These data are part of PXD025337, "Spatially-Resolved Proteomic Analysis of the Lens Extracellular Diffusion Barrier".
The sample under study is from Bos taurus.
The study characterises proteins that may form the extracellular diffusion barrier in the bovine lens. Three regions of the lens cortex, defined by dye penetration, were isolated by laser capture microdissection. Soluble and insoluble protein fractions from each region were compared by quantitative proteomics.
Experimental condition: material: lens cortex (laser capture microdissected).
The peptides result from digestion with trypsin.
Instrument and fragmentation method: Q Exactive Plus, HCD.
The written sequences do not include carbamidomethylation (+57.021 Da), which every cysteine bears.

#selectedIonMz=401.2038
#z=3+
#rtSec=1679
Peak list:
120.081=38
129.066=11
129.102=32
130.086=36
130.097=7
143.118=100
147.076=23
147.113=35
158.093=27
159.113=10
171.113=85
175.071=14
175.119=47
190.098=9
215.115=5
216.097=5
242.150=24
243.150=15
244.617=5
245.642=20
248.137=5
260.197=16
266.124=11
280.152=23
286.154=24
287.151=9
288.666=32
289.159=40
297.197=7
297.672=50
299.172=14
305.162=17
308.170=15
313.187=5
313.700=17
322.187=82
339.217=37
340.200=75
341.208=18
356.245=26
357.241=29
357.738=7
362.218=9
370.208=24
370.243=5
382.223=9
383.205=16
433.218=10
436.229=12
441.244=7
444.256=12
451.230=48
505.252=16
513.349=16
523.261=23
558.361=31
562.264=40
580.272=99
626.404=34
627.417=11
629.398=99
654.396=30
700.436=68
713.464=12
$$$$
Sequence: GLHQSVEEFR
Confidence in the match: confident, 99%
Elemental formula: C52H80N16O17
Calculated monoisotopic mass: 1200.5887 Da
Precursor error: +0.7 ppm
Intensity explained: 38%
Cleavages seen: 8 of 9
Protein: Plectin (PLEC, A0A3Q1MRS3)
Protein positions: 698-707
Protein's organism: Bos taurus
Residues the ladder does not order: G1-L2
Assigned peaks: 143.118 is a2, 580.272 is y4, 171.113 is b2, 322.187 is y2, 451.230 is y3, 175.119 is y1, 562.264 is y4-H2O, 120.081 is imm(F), 158.093 is y1-NH3, 523.261 is b5, 305.162 is y2-NH3, 505.252 is b5-H2O, 308.170 is b3, 436.229 is b4, 433.218 is y3-H2O
Apparently also in the isolation window: VAAGLQIK, 2+, precursor 400.26. Ions: 147.113 is y1, 242.150 is b3, 260.197 is y2, 299.172 is b4, 558.361 is y5, 629.398 is y6, 700.436 is y7